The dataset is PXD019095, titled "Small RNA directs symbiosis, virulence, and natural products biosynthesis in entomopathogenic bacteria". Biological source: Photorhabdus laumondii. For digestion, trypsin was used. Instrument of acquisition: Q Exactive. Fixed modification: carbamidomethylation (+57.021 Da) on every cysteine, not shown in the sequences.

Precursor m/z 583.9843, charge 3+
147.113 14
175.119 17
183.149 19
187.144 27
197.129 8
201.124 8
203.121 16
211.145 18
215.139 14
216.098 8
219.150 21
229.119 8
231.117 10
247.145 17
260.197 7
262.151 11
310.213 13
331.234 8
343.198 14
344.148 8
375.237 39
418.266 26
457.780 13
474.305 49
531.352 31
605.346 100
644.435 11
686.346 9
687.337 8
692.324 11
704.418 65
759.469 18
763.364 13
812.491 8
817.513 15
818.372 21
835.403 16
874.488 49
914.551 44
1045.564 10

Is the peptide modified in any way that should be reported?
No.

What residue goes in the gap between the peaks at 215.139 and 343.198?
The peaks are 128.059 apart, matching glutamine (Q) with residue mass 128.059.

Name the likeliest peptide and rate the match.
1. TLQYGEALDDLLSAIK | 0.90

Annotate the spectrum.
147.11 -> y1, 260.20 -> y2, 331.23 -> y3, 418.27 -> y4, 531.35 -> y5, 644.44 -> y6, 759.47 -> y7, 874.49 -> y8, 215.14 -> b2, 343.20 -> b3, 692.32 -> b6, 763.36 -> b7, 201.12 -> y4-NH3^2, 197.13 -> b2-H2O, 187.14 -> a2, 344.15 -> int LDD

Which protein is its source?
Dihydroorotate dehydrogenase (quinone) (pyrD, Q7N617), residues 183 to 198.

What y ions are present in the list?
y1, y2, y3, y4, y5, y6, y7 and y8.